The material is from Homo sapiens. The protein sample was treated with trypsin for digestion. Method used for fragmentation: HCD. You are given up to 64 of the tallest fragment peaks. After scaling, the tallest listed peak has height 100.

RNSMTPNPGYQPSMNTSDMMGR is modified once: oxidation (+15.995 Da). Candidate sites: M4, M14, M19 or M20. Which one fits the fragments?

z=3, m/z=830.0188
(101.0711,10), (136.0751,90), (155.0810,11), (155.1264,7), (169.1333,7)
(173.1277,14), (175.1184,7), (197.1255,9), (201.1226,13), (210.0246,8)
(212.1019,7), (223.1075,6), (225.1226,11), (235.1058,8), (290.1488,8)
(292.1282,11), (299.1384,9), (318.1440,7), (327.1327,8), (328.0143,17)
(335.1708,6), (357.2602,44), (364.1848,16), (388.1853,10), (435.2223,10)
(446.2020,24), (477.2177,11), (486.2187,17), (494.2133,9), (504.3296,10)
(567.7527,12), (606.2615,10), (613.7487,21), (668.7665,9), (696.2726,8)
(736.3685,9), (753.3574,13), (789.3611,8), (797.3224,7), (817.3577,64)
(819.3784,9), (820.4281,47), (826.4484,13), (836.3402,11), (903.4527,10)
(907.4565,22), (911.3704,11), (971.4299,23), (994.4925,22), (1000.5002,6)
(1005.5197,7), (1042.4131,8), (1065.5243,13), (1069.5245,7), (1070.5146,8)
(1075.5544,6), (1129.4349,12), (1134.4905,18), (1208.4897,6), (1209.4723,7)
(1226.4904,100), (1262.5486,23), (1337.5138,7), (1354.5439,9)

Ion evidence (b7 at 817.3577, b9 at 971.4299 and y11 at 1226.4904) fits M4, not M14. Modification at M4 explains b7 at 817.3577, b9 at 971.4299 and y11 at 1226.4904; modification at M19 does not. Checked against b7 at 817.3577, b9 at 971.4299 and y11 at 1226.4904: M4 fits, no fit for M20. The modification is placed on M4, which gives RNSM(+15.99)TPNPGYQPSMNTSDMMGR.

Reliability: high
Fragment annotation:
mz,ion
175.1184,y1
494.2133,y4
696.2726,y6
797.3224,y7
911.3704,y8
1042.4131,y9
1129.4349,y10
1226.4904,y11
613.7487,y11++
1354.5439,y12
836.3402,y15++
606.2615,b5
817.3577,b7
971.4299,b9
486.2187,b9++
1134.4905,b10
567.7527,b10++
1262.5486,b11
1208.4897,y11-H2O
1209.4723,y11-NH3
1337.5138,y12-NH3
668.7665,y12-H2O++
753.3574,b7-CH4SO
477.2177,b9-H2O++
789.3611,a7
155.0810,internal PG
212.1019,internal PN
292.1282,internal YQ
318.1440,internal PGY
446.2020,internal PGYQ
101.0711,immonium Q
136.0751,immonium Y